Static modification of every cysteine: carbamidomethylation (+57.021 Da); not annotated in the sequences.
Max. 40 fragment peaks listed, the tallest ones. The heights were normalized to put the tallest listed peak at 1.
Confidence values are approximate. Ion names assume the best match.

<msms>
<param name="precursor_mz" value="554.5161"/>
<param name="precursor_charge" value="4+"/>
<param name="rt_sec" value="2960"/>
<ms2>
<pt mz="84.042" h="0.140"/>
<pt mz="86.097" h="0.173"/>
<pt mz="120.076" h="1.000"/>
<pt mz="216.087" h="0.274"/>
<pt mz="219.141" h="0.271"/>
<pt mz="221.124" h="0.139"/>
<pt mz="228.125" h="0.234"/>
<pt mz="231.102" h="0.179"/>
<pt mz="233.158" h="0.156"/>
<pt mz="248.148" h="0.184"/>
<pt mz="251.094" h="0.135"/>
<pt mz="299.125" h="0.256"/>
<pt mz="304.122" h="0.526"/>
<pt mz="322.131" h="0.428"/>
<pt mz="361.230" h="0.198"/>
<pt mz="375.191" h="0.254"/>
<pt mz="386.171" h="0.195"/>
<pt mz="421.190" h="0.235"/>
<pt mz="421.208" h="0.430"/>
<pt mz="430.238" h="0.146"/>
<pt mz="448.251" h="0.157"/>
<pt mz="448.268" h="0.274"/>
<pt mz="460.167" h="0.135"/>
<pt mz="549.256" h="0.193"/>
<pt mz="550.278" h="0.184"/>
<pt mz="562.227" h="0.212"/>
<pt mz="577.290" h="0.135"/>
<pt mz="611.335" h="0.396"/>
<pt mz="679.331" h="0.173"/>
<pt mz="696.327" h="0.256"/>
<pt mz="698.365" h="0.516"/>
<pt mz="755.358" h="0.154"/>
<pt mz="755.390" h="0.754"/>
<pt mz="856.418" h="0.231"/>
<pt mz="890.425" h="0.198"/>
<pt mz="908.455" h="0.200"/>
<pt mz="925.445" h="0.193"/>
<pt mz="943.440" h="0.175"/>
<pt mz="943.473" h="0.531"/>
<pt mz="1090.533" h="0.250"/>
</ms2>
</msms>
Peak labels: 448.268 -> y4, 611.335 -> y5 +Y, 698.365 -> y6 +S, 755.390 -> y7 +G, 856.418 -> y8 +T, 943.473 -> y9 +S, 1090.533 -> y10 +F, 322.131 -> b3 +SSF, 421.208 -> b4 +V, 549.256 -> b5 +Q, 696.327 -> b6 +F, 925.445 -> y9-H2O, 304.122 -> b3-H2O, 550.278 -> prec-NH3 4+, 84.042 -> imm(Q-NH3), 86.097 -> imm(L/I)
Candidate sequences: {"SSFVQFLTNTFSTGSYSLTK": 0.90}
Calculated mass: 2214.0845 Da; Error: -22.2 ppm; Backbone bonds with an ion: 11 of 19; Taxon: Helicobacter pylori; Observed mass: 2214.035 Da; Residues whose order the peaks leave open: S1-F3, L7-T10, S17-K20

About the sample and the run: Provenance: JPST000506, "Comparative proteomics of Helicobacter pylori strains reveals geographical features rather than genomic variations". The sample: organism: Helicobacter pylori. Proteolysis was carried out with trypsin.